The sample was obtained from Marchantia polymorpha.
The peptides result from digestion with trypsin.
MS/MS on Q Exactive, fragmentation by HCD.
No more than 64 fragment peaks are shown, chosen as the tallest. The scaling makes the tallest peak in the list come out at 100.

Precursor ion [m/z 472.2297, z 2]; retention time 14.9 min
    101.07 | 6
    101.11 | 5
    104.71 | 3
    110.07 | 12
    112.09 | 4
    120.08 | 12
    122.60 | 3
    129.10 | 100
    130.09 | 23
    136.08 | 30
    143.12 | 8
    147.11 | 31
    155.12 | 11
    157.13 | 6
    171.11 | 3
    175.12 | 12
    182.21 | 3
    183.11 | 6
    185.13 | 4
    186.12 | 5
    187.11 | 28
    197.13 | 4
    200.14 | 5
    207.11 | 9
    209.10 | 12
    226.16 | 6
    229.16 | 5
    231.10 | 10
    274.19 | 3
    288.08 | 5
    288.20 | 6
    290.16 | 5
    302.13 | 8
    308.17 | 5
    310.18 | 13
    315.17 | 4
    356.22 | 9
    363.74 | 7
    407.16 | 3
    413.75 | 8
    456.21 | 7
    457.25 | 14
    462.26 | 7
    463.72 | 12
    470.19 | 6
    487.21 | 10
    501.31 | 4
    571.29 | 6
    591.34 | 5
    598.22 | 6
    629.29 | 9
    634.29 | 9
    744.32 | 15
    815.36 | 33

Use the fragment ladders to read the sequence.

With a charge of 2+, the precursor at m/z 472.2297 amounts to 942.445 Da as a neutral molecule.

y fragments, read from the C-terminus, starting with one water and one proton (19.018):
y1 147.11: +128.09 = K
y2 310.18: +163.07 = Y
y3 457.25: +147.07 = F
y5 629.29: +172.04 = a mass that would fit D + G
y6 744.32: +115.03 = D
y7 815.36: +71.04 = A
MH+ minus the last y ion: 128.09 = K

b ions: N-terminus first, starting mass one proton (1.007):
b2 200.14: +199.13 = a mass that would fit A + K
b3 315.17: +115.03 = D
b5 487.21: +172.04 = a mass that would fit D + G
b6 634.29: +147.08 = F
End of the b ladder to MH+ - H2O: 291.15 = a mass that would fit K + Y

The steps fix KAD<gap 172.04>FYK, where a mass stands for residues that they leave open.

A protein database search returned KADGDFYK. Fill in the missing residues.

GD weighs 172.048, for the gap of 172.04.
The whole peptide comes to 942.445 Da, against 942.445 measured.

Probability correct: 0.99
Assigned peaks:
| m/z | ion |
|---|---|
| 147.11 | y1+ |
| 310.18 | y2+ |
| 457.25 | y3+ |
| 629.29 | y5+ |
| 744.32 | y6+ |
| 815.36 | y7+ |
| 200.14 | b2+ |
| 315.17 | b3+ |
| 487.21 | b5+ |
| 634.29 | b6+ |
| 129.10 | y1-H2O+ |
| 130.09 | y1-NH3+ |
| 183.11 | b2-NH3+ |
| 470.19 | b5-NH3+ |
| 101.11 | a1+ |
| 463.72 | prec-NH3++ |
| 288.08 | int DGD |
| 120.08 | imm. F |
| 136.08 | imm. Y |